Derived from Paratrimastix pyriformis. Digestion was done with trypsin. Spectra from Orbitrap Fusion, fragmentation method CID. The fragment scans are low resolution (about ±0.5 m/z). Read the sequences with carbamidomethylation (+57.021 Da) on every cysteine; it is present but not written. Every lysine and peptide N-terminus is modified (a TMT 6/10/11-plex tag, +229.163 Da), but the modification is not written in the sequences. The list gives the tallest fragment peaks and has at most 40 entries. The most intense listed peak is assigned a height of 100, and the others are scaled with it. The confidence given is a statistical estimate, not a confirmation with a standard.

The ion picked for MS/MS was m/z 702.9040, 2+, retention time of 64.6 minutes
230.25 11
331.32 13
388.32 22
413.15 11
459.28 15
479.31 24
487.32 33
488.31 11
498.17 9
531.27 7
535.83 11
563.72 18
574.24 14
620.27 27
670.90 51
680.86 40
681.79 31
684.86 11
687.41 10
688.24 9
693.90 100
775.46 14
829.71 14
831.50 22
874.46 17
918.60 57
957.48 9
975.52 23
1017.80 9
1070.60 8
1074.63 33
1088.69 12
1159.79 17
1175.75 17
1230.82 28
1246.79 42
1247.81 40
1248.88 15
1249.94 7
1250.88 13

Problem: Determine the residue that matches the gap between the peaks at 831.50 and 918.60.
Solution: Gap of 87.10 observed, consistent with residue mass 87.03 for serine (S).

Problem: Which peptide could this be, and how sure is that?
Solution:
1) TGVSGSGVTIAAR (99%)

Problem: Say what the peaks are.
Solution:
- 531.27: y5
- 687.41: y7
- 831.50: y9
- 918.60: y10
- 1017.80: y11
- 1074.63: y12
- 331.32: b1
- 388.32: b2
- 487.32: b3
- 574.24: b4
- 775.46: b7
- 874.46: b8
- 975.52: b9
- 1088.69: b10
- 1159.79: b11
- 1230.82: b12
- 413.15: y4-NH3
- 957.48: b9-H2O
- 1070.60: b10-H2O
- 459.28: a3
- 693.90: prec-H2O++
- 488.31: b3 isotope

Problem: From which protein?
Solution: DNA double-strand break repair Rad50 ATPase (PAPYR_7338, A0ABQ8UHA0), residues 1574 to 1586.

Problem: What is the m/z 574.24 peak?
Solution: The ion b4 gives the peak at m/z 574.24; it corresponds to the first 4 residues (TGVS), charge 1+.

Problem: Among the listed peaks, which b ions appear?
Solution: b1, b2, b3, b4, b7, b8, b9, b10, b11 and b12.